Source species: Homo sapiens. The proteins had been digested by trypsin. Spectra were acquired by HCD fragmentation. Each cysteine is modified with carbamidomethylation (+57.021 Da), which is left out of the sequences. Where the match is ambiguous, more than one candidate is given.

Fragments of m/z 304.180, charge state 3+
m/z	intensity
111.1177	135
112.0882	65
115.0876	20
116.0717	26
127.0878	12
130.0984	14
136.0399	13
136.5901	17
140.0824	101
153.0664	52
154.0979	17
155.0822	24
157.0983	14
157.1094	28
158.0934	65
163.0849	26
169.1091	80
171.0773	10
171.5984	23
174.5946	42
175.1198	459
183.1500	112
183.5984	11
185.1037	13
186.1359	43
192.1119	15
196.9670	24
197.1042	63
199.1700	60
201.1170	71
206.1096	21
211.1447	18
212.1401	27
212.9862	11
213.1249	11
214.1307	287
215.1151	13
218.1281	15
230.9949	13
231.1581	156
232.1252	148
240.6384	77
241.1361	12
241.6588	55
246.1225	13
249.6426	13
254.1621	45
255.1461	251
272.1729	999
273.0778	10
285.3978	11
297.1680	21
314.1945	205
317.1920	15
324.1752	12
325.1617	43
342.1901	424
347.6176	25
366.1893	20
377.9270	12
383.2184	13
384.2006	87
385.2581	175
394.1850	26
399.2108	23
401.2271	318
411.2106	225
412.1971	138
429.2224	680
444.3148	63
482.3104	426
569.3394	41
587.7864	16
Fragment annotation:
y1 +R	175.1198
y2 +P	272.1729
y2²⁺	136.5901
y3 +L	385.2581
y4 +P	482.3104
y4²⁺	241.6588
y5 +S	569.3394
b2 +RG	214.1307
b3 +Q	342.1901
b3²⁺	171.5984
b4 +S	429.2224
b4²⁺	215.1151
y1-H2O	157.1094
y1-NH3	158.0934
y2-H2O	254.1621
y2-NH3	255.1461
b2-NH3	197.1042
b3-H2O	324.1752
b3-NH3	325.1617
b3-NH3²⁺	163.0849
b4-H2O	411.2106
b4-NH3	412.1971
b4-H2O²⁺	206.1096
a2	186.1359
a3	314.1945
a4	401.2271
internal-PL-CO	183.1500
internal-PL	211.1447
imm. R-NH3	112.0882
Call: RGQSPLPR, probability 0.99
Mods: none
Molecular formula: C38H67N15O11
Theoretical neutral mass: 909.5144 Da
Explained intensity: 77%
Cleavages seen: 6 of 7
From protein: U6 snRNA phosphodiesterase 1 (USB1, Q9BQ65)
Residues: 33-40